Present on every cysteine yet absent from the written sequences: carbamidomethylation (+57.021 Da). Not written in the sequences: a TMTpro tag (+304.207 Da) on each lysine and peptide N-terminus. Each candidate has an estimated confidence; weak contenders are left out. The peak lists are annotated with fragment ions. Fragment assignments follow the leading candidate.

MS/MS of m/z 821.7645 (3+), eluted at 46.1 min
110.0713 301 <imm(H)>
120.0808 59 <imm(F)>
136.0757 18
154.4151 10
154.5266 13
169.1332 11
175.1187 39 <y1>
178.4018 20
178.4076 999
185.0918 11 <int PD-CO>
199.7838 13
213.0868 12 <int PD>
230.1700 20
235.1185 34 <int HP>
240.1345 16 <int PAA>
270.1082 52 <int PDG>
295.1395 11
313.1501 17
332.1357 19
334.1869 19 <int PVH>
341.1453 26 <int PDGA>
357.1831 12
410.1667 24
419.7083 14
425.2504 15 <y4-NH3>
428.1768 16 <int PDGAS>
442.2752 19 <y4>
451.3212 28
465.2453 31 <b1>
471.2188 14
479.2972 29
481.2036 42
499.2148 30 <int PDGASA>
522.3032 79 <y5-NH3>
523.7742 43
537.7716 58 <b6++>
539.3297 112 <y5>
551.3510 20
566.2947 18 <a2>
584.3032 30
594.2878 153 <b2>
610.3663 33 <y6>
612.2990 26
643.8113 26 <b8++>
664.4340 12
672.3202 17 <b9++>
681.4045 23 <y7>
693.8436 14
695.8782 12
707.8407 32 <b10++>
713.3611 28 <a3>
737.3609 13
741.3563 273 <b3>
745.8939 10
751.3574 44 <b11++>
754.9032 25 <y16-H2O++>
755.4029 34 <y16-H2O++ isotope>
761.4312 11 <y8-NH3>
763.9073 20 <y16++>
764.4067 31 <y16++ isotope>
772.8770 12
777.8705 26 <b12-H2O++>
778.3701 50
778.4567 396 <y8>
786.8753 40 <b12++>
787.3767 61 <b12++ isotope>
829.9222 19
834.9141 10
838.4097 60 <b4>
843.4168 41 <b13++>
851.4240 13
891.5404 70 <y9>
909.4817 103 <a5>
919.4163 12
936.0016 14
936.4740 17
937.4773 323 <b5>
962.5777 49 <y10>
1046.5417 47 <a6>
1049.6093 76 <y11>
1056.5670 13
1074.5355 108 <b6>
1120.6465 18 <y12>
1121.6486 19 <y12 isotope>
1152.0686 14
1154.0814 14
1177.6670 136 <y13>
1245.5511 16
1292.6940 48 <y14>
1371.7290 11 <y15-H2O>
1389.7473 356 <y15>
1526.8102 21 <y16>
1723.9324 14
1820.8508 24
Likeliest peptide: CEFPVHPDGASALPAAPPGLR
Match probability: 0.99
PTMs: only the fixed ones
Elemental formula: C104[13C]7H172N28[15N]2O31S
Theoretical neutral mass: 2462.2701 Da
Matched intensity: 68%
Cleavages seen: 18 of 20
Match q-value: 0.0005
From protein: Delta-like protein 3 (DLL3, Q9NYJ7)
Residues: 464-484
Protein's organism: Homo sapiens
Precursor neutral mass: 2462.272 Da

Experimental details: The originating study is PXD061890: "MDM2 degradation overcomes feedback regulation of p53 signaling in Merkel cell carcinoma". This sample is of Homo sapiens origin. Protease used: trypsin. These are HCD spectra acquired on Orbitrap Fusion Lumos.